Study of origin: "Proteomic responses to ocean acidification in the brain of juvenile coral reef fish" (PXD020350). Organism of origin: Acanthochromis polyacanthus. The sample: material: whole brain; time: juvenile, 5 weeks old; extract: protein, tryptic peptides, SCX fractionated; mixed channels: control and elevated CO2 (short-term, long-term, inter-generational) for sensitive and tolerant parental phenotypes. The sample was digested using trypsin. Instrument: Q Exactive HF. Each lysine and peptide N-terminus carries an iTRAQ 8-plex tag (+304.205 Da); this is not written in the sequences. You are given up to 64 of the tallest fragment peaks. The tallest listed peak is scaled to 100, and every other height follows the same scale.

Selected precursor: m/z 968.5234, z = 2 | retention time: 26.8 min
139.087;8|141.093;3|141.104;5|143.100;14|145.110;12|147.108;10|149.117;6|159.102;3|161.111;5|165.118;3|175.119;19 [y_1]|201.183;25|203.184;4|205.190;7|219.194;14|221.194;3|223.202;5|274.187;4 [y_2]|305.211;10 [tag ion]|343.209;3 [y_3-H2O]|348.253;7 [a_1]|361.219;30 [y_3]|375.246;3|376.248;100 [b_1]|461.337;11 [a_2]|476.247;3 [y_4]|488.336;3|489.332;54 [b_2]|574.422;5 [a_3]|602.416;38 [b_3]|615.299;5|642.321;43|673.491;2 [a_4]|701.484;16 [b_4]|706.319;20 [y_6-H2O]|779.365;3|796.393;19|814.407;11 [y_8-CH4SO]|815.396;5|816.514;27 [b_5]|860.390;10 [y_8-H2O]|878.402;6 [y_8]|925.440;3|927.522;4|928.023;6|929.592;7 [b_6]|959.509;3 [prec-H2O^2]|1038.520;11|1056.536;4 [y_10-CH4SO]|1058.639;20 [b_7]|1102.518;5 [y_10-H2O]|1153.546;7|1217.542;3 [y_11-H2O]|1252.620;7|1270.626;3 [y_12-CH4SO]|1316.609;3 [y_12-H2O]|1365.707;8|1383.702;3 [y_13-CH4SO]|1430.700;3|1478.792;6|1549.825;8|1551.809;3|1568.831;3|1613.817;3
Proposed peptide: AILVDLEPGTM(ox)DSVR
Posterior probability: 0.98
Chemical formula: C76[13C]7H142N21[15N]O28S
Matched intensity: 61%
Backbone bonds with an ion: 11 of 14
Precursor neutral mass: 1935.032 Da
Order not fixed by the main ion series: P8-M11